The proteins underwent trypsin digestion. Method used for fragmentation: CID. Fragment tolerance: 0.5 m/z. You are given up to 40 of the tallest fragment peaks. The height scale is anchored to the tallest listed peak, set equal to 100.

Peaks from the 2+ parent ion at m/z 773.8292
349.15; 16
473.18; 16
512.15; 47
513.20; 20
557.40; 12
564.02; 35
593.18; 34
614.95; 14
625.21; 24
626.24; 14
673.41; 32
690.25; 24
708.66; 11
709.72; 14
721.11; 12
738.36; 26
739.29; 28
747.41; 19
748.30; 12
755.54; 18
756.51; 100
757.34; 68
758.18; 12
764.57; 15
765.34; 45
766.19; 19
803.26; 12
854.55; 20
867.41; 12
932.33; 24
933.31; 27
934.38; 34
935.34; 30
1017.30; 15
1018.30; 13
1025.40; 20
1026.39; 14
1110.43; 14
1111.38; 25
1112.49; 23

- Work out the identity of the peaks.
    349.15 y3
  512.15 y4
  625.21 y5
  738.36 y6
  867.41 y7
  1025.40 y9
  593.18 y10^2
  1017.30 b9-H2O
  1026.39 y9 iso1

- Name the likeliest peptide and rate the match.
  C(cam)SNC(cam)GTELLYDSK, probability 99%

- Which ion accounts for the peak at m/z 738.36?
  The identity of the m/z 738.36 peak is y6: the last 6 residues (LLYDSK), charge 1+.

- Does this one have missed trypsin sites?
  None present.

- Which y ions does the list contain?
  y3, y4, y5, y6, y7, y9 and y10.